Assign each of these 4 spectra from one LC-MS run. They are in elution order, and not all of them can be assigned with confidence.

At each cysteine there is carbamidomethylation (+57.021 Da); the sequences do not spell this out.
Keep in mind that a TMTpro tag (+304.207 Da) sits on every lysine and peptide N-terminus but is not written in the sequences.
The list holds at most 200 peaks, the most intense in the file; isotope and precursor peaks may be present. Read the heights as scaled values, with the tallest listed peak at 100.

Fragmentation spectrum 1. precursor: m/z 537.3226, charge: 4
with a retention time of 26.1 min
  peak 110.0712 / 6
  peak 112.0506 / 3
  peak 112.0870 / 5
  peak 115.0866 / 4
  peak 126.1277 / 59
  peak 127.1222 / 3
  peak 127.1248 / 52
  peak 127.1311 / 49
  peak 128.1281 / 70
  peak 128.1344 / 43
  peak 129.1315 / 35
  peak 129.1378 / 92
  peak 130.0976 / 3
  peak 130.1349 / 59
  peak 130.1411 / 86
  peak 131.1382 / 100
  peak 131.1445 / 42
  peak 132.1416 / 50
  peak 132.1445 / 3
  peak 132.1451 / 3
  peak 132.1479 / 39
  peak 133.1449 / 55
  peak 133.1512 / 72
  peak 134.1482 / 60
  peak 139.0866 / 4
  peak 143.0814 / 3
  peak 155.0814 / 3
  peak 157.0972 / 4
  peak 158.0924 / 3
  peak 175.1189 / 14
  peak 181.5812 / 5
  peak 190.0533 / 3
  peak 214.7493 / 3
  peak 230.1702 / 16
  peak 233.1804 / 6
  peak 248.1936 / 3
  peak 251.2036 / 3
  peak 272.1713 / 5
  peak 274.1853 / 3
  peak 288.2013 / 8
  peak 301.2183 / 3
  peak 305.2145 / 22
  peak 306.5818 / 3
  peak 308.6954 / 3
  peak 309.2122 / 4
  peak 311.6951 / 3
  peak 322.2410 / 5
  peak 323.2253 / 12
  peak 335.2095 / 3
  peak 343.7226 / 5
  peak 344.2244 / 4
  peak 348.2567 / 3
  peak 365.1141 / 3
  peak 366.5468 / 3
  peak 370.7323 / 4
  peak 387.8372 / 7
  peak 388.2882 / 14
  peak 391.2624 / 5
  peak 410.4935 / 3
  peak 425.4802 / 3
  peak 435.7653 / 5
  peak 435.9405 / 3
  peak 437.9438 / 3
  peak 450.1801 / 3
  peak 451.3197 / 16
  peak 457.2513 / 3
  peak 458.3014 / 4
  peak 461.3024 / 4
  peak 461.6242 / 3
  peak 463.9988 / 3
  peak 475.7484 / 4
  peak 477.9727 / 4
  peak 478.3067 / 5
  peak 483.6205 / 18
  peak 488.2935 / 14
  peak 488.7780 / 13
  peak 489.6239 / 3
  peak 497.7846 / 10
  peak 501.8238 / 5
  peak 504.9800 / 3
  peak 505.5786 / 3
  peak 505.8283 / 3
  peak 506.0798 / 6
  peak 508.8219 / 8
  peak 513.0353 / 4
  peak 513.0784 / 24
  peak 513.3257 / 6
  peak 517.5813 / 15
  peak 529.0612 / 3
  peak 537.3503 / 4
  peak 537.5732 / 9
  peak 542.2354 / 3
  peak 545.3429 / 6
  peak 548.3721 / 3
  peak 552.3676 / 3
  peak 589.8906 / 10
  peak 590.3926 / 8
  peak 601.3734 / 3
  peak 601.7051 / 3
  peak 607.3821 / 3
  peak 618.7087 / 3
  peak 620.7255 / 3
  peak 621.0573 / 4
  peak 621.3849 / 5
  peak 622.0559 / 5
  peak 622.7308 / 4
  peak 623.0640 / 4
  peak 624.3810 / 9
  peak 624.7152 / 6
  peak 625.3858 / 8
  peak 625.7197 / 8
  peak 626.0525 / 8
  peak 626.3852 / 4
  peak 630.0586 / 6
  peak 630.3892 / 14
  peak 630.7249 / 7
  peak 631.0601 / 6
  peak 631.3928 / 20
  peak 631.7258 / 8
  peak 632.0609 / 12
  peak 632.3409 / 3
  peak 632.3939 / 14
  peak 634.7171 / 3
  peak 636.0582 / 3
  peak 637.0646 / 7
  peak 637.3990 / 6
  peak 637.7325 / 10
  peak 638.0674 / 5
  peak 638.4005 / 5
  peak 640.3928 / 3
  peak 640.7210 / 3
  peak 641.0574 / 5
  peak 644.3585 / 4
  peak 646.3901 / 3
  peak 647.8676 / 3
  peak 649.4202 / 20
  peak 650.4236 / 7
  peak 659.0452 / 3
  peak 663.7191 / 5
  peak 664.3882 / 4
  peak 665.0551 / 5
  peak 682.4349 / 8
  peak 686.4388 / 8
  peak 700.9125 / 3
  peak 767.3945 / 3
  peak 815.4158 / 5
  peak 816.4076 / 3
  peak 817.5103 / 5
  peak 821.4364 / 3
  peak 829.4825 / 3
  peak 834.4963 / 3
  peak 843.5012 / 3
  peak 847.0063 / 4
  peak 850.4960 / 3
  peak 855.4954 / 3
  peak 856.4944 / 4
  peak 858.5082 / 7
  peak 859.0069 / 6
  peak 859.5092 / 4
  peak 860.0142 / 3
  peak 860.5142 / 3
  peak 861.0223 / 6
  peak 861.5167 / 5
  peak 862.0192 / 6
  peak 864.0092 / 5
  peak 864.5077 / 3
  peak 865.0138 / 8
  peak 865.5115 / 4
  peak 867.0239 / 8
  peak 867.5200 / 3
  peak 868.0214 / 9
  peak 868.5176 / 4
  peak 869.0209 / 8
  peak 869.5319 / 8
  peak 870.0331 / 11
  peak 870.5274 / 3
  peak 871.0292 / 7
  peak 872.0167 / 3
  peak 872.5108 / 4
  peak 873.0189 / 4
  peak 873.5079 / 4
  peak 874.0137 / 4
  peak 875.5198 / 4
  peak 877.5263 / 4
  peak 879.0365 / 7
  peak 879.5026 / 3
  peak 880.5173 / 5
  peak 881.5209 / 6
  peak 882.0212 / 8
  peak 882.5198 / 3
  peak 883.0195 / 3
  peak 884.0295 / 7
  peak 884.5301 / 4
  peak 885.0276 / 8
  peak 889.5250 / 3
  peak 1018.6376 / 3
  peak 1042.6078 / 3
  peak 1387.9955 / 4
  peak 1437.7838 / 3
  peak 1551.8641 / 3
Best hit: RRS(+79.97)PSPKPTK
Reliability: 85%
Not ruled out: RRSPS(+79.97)PKPTK (5%)
The doubt is over which residue is modified.
Organism: Homo sapiens | Observed mass: 2145.261 Da
Fragment matches (top candidate): 451.32 y1 +K, 552.37 y2 +T, 649.42 y3 +P, 589.89 y5(2+) +PK, 309.21 b2(2+) +RR, 686.44 b3-98, 767.39 b3-17, 343.72 b3-98(2+), 435.77 b5-98(2+), 475.75 b5-18(2+), 112.09 R-17 immonium, 305.21 whole tag, 126.13 reporter ion, 127.12 reporter ion, 127.12 reporter ion, 127.13 reporter ion, 128.13 reporter ion, 128.13 reporter ion, 129.13 reporter ion, 129.14 reporter ion, 130.13 reporter ion, 130.14 reporter ion, 131.14 reporter ion, 131.14 reporter ion, 132.14 reporter ion, 132.14 reporter ion, 132.15 reporter ion, 132.15 reporter ion, 133.14 reporter ion, 133.15 reporter ion, 134.15 reporter ion, 344.22 b3-98(2+) 13C, 590.39 y5(2+) 13C, 650.42 y3 13C

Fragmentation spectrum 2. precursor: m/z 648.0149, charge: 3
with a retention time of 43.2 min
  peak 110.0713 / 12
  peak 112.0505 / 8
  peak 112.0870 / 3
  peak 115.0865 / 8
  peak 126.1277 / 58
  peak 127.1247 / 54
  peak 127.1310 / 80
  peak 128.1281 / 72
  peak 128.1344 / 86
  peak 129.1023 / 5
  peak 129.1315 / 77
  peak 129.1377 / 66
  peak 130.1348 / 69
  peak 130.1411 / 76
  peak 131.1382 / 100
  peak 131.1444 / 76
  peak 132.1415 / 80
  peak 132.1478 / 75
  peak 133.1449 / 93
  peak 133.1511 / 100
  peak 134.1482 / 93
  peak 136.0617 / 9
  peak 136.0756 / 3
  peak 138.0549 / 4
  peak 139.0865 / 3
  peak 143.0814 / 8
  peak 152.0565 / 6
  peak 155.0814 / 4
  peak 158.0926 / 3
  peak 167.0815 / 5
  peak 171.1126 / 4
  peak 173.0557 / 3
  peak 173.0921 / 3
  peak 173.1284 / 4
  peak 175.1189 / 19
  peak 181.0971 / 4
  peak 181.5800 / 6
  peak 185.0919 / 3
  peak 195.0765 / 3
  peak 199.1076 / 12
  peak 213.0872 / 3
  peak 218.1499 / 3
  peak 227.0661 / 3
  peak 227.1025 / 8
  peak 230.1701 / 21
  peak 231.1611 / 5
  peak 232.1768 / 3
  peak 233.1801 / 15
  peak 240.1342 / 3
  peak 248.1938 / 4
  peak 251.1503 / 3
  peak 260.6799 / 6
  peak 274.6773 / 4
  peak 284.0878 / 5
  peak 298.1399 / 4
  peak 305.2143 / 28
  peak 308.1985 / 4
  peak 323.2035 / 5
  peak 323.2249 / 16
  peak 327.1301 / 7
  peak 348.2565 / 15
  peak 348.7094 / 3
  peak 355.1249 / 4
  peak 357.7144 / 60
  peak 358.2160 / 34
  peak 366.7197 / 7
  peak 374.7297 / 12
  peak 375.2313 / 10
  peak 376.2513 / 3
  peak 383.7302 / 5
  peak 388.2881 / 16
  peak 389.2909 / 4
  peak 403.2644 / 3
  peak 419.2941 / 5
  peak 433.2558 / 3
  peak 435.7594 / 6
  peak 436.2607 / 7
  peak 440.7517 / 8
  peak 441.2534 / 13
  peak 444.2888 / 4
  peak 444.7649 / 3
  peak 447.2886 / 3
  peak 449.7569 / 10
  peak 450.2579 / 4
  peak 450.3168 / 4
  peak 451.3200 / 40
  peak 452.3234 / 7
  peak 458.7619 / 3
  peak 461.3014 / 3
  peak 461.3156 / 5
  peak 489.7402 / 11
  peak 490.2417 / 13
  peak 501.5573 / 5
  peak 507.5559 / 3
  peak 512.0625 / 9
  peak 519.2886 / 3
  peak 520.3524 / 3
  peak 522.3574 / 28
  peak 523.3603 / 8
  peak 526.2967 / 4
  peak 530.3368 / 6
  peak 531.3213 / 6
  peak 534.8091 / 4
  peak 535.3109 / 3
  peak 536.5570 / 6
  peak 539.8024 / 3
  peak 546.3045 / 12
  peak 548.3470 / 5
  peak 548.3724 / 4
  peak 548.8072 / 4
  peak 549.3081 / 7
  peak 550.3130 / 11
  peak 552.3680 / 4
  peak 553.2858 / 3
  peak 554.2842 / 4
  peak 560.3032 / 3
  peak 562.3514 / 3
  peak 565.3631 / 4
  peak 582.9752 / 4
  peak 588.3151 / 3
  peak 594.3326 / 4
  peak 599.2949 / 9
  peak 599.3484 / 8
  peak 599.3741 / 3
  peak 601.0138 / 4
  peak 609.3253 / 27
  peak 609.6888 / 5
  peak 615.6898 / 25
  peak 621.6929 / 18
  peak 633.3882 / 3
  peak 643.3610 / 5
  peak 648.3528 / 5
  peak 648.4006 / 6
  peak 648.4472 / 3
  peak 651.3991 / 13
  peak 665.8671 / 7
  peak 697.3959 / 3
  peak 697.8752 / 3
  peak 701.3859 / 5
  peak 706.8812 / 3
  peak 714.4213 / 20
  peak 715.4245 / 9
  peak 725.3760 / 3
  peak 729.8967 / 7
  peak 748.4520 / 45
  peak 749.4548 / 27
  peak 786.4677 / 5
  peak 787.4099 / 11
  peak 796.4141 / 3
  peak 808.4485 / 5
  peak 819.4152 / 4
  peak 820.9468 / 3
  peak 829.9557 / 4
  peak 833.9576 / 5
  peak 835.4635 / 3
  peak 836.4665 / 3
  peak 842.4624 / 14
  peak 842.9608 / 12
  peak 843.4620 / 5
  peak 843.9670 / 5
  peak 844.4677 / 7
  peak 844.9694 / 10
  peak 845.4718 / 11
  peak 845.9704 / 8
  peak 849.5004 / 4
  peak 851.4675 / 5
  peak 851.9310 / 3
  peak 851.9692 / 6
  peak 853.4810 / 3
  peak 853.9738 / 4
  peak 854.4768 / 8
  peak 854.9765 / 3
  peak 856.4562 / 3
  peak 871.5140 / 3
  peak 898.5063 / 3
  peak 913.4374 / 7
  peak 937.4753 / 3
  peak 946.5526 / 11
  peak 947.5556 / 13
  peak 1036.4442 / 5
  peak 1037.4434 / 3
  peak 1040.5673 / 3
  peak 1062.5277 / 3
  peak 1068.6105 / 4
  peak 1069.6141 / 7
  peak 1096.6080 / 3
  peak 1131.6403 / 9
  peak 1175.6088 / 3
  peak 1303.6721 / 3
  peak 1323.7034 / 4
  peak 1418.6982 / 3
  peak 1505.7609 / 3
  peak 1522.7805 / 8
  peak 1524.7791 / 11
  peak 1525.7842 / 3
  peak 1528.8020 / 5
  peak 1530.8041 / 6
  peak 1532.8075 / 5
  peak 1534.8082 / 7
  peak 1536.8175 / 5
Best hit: RSPS(+79.97)PSPTPEAK
Reliability: 80%
Not ruled out: RSPSPS(+79.97)PTPEAK (15%)
The doubt is over which residue is modified.
Organism: Homo sapiens | Observed mass: 1941.023 Da
Fragment matches (top candidate): 451.32 y1 +K, 522.36 y2 +A, 651.40 y3 +E, 748.45 y4 +P, 374.73 y4(2+), 849.50 y5 +T, 946.55 y6 +P, 461.32 b1 +R, 231.16 b1(2+), 548.35 b2 +S, 274.68 b2(2+), 323.20 b3(2+) +P, 633.39 y3-18, 530.34 b2-18, 531.32 b2-17, 714.42 b4-98, 357.71 b4-98(2+), 898.51 b6-98, 449.76 b6-98(2+), 489.74 b6-18(2+), 1096.61 b8-98, 548.81 b8-98(2+), 520.35 a2, 298.14 int PEA, 112.09 R-17 immonium, 305.21 whole tag, 126.13 reporter ion, 127.12 reporter ion, 127.13 reporter ion, 128.13 reporter ion, 128.13 reporter ion, 129.13 reporter ion, 129.14 reporter ion, 130.13 reporter ion, 130.14 reporter ion, 131.14 reporter ion, 131.14 reporter ion, 132.14 reporter ion, 132.15 reporter ion, 133.14 reporter ion, 133.15 reporter ion, 134.15 reporter ion, 358.22 b4-98(2+) 13C, 375.23 y4(2+) 13C, 450.26 b6-98(2+) 13C, 452.32 y1 13C, 490.24 b6-18(2+) 13C, 523.36 y2 13C, 715.42 b4-98 13C, 749.45 y4 13C, 947.56 y6 13C

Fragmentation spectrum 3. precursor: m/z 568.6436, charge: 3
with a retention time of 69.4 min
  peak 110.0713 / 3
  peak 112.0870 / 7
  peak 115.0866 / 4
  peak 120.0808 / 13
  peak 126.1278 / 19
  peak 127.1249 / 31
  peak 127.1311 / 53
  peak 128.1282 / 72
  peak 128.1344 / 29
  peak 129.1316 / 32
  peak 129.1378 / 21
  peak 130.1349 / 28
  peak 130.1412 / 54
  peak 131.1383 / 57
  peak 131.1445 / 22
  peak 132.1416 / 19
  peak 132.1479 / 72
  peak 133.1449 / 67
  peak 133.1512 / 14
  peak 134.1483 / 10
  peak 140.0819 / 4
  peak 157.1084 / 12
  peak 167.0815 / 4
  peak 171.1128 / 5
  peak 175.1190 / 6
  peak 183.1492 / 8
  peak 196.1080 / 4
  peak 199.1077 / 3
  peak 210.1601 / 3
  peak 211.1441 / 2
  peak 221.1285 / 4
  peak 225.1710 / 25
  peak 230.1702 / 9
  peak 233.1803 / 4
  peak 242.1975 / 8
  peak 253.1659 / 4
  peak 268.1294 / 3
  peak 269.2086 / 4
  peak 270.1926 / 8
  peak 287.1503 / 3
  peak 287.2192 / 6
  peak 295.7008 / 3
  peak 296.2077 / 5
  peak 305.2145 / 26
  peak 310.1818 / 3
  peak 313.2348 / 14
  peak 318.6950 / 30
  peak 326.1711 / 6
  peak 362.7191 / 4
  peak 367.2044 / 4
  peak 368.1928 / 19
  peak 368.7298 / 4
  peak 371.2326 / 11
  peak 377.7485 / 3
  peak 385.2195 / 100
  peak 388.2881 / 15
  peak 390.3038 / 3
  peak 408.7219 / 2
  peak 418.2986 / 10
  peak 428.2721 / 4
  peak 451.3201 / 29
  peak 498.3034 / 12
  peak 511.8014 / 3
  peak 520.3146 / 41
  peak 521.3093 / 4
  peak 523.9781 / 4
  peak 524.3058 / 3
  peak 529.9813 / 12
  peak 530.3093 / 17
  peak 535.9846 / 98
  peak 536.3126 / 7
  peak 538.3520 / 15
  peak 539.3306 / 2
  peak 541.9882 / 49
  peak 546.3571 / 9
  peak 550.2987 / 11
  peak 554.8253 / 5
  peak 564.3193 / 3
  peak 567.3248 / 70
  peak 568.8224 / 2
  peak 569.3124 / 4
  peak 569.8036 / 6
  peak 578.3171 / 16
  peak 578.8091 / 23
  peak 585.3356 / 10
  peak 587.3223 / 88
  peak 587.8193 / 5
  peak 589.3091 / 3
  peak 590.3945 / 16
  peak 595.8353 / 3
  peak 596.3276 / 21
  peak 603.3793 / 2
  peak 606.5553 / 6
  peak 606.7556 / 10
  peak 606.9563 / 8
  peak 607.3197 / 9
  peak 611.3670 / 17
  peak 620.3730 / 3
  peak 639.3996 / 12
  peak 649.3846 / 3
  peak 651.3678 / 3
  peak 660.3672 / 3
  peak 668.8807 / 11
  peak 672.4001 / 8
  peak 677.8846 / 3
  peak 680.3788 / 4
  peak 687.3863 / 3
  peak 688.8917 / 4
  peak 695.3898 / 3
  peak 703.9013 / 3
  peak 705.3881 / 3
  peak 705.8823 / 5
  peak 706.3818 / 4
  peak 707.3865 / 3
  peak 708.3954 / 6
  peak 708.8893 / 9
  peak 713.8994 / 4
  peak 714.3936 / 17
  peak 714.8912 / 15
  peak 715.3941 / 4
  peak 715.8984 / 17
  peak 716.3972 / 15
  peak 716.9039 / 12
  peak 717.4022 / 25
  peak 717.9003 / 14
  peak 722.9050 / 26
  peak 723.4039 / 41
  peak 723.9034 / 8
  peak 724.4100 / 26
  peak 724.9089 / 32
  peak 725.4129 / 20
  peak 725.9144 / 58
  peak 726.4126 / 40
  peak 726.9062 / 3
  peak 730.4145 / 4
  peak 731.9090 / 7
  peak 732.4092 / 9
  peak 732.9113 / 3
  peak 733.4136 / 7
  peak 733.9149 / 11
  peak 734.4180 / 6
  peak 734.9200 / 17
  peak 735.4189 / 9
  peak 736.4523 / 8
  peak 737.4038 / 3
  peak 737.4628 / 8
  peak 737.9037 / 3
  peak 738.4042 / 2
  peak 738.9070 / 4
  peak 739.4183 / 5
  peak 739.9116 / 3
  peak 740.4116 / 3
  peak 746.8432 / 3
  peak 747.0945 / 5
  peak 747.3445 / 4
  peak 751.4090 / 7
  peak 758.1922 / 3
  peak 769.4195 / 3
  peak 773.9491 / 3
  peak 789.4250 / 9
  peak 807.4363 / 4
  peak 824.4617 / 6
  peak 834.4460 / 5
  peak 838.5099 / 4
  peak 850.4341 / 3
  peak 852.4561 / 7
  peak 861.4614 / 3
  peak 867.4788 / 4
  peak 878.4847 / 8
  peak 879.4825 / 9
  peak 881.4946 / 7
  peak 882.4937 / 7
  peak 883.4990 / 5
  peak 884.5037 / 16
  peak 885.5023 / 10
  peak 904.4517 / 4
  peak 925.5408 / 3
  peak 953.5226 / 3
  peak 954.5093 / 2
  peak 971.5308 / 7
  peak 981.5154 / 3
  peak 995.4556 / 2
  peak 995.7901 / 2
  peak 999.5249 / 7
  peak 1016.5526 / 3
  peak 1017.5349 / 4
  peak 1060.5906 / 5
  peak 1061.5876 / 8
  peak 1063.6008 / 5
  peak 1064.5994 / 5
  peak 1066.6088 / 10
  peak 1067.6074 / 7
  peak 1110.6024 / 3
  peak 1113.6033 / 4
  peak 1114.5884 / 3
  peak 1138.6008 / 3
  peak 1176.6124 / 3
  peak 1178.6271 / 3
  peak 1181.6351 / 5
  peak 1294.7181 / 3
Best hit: LALS(+79.97)TFERINR
Reliability: 45%
Not ruled out: LALST(+79.97)FERINR (20%); LQGS(+79.97)PTPTSK (15%)
Observed mass: 1702.909 Da
Fragment matches (top candidate): 175.12 y1 +R, 687.39 y5, 418.30 b1 +L, 769.42 b4 +ALS(+79.97), 1017.53 b6 +TF, 157.11 y1-18, 385.22 y3-17, 751.41 b4-18, 852.46 b5-18, 999.52 b6-18, 390.30 a1, 535.98 prec-98(3+), 112.09 R-17 immonium, 120.08 F immonium, 305.21 whole tag, 126.13 reporter ion, 127.12 reporter ion, 127.13 reporter ion, 128.13 reporter ion, 128.13 reporter ion, 129.13 reporter ion, 129.14 reporter ion, 130.13 reporter ion, 130.14 reporter ion, 131.14 reporter ion, 131.14 reporter ion, 132.14 reporter ion, 132.15 reporter ion, 133.14 reporter ion, 133.15 reporter ion, 134.15 reporter ion

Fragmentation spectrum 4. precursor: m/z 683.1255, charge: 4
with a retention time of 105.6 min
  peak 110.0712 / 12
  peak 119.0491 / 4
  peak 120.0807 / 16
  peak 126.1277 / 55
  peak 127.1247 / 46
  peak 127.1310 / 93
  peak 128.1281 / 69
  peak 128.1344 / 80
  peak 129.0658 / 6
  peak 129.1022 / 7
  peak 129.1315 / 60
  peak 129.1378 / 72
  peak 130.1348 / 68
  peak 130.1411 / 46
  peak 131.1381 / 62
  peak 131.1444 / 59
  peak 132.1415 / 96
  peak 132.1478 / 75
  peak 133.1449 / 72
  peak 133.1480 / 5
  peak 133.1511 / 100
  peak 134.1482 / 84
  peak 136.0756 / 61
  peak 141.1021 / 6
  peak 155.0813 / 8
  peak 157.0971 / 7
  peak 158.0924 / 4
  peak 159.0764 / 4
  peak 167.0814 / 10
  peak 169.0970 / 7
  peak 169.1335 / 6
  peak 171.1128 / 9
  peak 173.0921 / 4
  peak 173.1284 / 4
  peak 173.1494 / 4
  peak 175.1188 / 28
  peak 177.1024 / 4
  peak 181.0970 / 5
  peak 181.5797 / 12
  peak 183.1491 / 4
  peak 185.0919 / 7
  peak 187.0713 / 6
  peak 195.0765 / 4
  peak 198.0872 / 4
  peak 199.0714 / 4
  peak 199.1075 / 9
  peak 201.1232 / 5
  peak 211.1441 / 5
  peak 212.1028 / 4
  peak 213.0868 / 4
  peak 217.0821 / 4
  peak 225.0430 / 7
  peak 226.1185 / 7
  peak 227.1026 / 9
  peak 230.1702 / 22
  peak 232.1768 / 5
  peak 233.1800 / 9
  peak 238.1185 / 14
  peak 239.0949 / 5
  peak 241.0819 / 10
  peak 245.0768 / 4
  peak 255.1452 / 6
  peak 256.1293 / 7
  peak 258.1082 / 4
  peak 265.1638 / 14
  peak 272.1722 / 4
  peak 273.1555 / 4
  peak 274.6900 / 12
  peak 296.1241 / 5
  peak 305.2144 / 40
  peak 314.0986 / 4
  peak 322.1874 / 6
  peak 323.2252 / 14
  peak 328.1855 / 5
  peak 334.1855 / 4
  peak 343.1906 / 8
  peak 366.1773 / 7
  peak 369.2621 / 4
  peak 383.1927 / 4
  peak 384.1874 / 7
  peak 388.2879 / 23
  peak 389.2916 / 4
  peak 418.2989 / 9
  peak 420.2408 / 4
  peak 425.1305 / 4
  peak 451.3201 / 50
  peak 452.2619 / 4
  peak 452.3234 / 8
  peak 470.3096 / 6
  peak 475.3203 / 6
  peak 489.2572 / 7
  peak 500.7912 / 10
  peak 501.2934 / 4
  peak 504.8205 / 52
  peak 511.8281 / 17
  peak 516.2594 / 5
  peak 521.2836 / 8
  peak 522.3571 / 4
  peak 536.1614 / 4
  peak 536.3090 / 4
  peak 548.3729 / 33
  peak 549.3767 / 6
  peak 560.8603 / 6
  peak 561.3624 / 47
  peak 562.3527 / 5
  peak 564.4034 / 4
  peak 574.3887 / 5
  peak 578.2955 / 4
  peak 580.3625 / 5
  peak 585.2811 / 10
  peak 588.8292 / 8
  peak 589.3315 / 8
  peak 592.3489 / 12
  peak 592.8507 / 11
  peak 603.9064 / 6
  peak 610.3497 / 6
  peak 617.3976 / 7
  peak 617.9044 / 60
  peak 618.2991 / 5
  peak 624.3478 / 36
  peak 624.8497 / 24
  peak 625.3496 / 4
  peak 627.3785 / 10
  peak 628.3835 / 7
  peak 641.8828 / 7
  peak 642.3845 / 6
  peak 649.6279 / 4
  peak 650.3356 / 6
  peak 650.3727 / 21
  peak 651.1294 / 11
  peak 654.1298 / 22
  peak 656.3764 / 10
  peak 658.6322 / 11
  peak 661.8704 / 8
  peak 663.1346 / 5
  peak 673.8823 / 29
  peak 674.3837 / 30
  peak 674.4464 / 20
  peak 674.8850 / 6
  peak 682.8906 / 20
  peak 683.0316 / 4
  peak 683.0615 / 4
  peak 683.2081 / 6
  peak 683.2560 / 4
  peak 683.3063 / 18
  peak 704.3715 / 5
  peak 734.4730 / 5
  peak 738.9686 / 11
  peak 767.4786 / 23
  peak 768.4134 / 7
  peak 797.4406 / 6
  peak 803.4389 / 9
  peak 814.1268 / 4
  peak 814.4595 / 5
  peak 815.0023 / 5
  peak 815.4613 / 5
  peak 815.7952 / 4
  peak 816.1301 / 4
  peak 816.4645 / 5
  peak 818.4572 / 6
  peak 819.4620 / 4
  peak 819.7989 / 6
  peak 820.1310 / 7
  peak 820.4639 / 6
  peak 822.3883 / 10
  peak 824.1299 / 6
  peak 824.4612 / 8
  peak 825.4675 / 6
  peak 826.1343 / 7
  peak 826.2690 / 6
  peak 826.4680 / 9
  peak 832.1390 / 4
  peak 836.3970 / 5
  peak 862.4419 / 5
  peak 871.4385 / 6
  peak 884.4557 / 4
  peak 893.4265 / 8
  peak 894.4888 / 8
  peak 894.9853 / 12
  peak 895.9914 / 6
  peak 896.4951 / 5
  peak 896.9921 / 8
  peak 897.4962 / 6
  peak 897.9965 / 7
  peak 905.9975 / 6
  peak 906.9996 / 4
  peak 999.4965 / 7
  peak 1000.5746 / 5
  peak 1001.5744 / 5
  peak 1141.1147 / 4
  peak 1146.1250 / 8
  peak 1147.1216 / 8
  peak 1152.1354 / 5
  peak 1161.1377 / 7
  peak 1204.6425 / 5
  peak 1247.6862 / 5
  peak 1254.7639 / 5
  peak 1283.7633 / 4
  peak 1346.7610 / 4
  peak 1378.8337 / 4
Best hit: KGVDLLLEGVQGESS(+79.97)PTRR
Reliability: 65%
Not ruled out: KGVDLLLEGVQGES(+79.97)SPTRR (30%)
The doubt is over which residue is modified.
Organism: Homo sapiens | Observed mass: 2728.473 Da
Fragment matches (top candidate): 175.12 y1 +R, 265.16 y4(2+) +PTR, 369.26 b1(2+) +K, 504.82 b4(2+) +GVD, 561.36 b5(2+) +L, 617.90 b6(2+) +L, 674.45 b7(2+) +L, 738.97 b8(2+) +E, 767.48 b9(2+) +G, 158.09 y1-17, 343.19 y6-98(2+), 871.44 y8-98, 999.50 y9-98, 578.30 y11-98(2+), 658.63 prec-98(4+), 328.19 int VDL, 305.21 whole tag, 126.13 reporter ion, 127.12 reporter ion, 127.13 reporter ion, 128.13 reporter ion, 128.13 reporter ion, 129.13 reporter ion, 129.14 reporter ion, 130.13 reporter ion, 130.14 reporter ion, 131.14 reporter ion, 131.14 reporter ion, 132.14 reporter ion, 132.15 reporter ion, 133.14 reporter ion, 133.15 reporter ion, 133.15 reporter ion, 134.15 reporter ion

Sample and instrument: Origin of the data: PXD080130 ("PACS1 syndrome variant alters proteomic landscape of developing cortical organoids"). The sample was taken from Homo sapiens. Organoids were sonicated and digested with trypsin on S-Traps, then labelled in five TMTpro 16-plexes with a pooled reference channel. Peptides were split for high-pH reverse-phase fractionation (8 fractions) and Fe-NTA phosphopeptide enrichment (5 fractions), then analysed on an Orbitrap Fusion Lumos. Sample details: material: cortical organoids. Peptides were produced with trypsin as the protease. Note that the data were acquired on Orbitrap Fusion Lumos with HCD fragmentation.